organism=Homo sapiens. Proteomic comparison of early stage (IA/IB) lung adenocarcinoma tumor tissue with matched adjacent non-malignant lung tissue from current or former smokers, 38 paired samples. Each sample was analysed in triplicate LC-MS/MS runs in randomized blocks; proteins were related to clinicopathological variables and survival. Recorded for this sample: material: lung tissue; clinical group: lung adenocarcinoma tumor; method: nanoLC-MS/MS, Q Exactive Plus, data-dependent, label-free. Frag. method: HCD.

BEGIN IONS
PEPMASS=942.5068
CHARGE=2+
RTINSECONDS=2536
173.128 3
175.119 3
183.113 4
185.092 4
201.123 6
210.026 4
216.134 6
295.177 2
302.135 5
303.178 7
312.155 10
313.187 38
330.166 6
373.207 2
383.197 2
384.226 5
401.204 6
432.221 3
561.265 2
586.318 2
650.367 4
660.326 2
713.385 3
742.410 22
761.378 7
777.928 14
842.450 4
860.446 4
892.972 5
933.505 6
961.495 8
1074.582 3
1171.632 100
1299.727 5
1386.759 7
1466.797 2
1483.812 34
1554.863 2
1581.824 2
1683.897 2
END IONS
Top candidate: VTEAPSKPITVTVEEQR
How sure: near certain
Mods: none | Precursor mass error: -0.5 ppm | Cleavages seen: 16 of 16 | From protein: Basement membrane-specific heparan sulfate proteoglycan core protein (HSPG2, P98160) | Protein positions: 1763-1779 | Organism: Homo sapiens
Interpreted peaks: 173.128 is a2 | 175.119 is y1 | 183.113 is b2-H2O | 185.092 is int PS | 201.123 is b2 | 216.134 is int SK | 295.177 is int PSK-H2O | 302.135 is int TEA | 303.178 is y2 | 312.155 is b3-H2O | 313.187 is int PSK | 330.166 is b3 | 373.207 is a4 | 383.197 is b4-H2O | 384.226 is int APSK | 401.204 is b4 | 432.221 is y3 | 561.265 is y4 | 586.318 is y10++ | 650.367 is y11++ | 660.326 is y5 | 713.385 is b7 | 742.410 is y13++ | 761.378 is y6 | 777.928 is y14++ | 842.450 is y15++ | 860.446 is y7 | 892.972 is y16++ | 933.505 is precursor-H2O++ | 961.495 is y8 | 1074.582 is y9 | 1171.632 is y10 | 1299.727 is y11 | 1386.759 is y12 | 1466.797 is y13-NH3 | 1483.812 is y13 | 1554.863 is y14 | 1581.824 is b15 | 1683.897 is y15